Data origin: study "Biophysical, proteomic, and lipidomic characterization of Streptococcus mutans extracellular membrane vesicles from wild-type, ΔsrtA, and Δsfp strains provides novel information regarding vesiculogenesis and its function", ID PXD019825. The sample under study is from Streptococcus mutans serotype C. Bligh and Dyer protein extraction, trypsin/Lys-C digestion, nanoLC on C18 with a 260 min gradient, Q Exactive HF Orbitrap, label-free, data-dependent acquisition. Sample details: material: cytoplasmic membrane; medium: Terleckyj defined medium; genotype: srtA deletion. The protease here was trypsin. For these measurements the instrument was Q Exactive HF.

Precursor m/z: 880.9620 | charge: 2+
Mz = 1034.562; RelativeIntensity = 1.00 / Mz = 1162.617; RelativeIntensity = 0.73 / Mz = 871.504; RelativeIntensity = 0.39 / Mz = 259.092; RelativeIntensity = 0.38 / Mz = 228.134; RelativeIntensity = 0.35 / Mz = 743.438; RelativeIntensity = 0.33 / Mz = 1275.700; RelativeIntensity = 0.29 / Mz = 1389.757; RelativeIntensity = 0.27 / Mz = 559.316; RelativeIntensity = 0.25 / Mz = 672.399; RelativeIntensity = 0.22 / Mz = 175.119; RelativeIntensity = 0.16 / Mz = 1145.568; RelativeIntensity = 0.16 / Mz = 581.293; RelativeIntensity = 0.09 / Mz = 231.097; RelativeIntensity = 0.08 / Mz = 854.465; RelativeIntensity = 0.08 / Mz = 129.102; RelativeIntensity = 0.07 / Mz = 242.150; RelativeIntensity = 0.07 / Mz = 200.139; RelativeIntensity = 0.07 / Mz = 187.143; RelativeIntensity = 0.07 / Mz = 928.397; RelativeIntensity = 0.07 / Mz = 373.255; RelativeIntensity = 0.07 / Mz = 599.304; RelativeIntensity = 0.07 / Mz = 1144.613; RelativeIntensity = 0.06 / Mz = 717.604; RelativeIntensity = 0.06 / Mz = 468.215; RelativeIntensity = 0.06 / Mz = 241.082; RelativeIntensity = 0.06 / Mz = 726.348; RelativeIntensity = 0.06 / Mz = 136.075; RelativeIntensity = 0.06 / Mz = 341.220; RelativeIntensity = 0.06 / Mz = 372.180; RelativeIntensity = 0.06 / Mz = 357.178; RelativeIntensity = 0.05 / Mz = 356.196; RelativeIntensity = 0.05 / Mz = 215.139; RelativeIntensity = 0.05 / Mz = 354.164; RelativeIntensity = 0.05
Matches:
- EEINLQYQALGEVVR (very strong)
PTMs: none
Chemical formula: C77H125N21O26
Monoisotopic mass: 1759.9105 Da
Backbone bonds with an ion: 11 of 14
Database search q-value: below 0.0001
Protein: Formate acetyltransferase (pfl, Q59934)
Taxon: Streptococcus mutans
Observed mass: 1759.909 Da
Residues whose order the peaks leave open: G11-E12
Fragment annotation:
y9	1034.562
y10	1162.617
y8	871.504
b2	259.092
int. IN	228.134
y7	743.438
y11	1275.700
y12	1389.757
y5	559.316
y6	672.399
y1	175.119
b5-H2O	581.293
a2	231.097
y8-NH3	854.465
int. LQ	242.150
int. IN-CO	200.139
y3	373.255
b5	599.304
y10-H2O	1144.613
b4-H2O	468.215
b2-H2O	241.082
immonium Y	136.075
int. INL	341.220
b3	372.180
int. EIN	357.178
b3-H2O	354.164